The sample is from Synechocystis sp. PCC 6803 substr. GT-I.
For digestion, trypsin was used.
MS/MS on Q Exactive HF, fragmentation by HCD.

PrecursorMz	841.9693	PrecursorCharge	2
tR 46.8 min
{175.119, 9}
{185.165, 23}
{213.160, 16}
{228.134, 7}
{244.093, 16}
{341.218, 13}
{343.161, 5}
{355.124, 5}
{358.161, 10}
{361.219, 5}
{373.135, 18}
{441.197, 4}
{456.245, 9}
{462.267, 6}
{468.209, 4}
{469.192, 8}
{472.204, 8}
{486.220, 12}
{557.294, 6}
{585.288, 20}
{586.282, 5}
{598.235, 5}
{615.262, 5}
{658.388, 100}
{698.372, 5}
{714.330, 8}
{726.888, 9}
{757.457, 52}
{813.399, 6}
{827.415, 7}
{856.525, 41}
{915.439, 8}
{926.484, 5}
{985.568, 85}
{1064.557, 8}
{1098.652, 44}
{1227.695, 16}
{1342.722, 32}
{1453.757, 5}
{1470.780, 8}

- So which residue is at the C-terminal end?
  Residue: arginine (R).

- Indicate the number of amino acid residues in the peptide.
  Peptide length = 15 residues.

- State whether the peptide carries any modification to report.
  Yes. Modification list: deamidation on N4.

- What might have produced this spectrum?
  IVQN[Deamidated]EIEVVPVTSVR
Assignment confidence: 99%
Competing matches: none found

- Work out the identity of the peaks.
  * 658.388 = y(6)
* 985.568 = y(9)
* 757.457 = y(7)
* 1098.652 = y(10)
* 856.525 = y(8)
* 1342.722 = y(12)
* 185.165 = a(2)
* 585.288 = b(5)
* 373.135 = internal QN[Deamidated]E
* 213.160 = b(2)
* 1227.695 = y(11)
* 244.093 = internal QN[Deamidated]
* 341.218 = b(3)
* 486.220 = internal QN[Deamidated]EI
* 358.161 = internal N[Deamidated]EI
* 726.888 = y(13)-H2O²⁺
* 175.119 = y(1)
* 456.245 = b(4)
* 472.204 = internal VQN[Deamidated]E
* 1470.780 = y(13)
* 827.415 = b(7)
* 228.134 = internal VQ
* 462.267 = y(4)
* 557.294 = a(5)
* 361.219 = y(3)
* 698.372 = b(6)
* 1453.757 = y(13)-NH3
* 343.161 = internal VQN[Deamidated]
* 926.484 = b(8)
* 355.124 = internal QN[Deamidated]E-H2O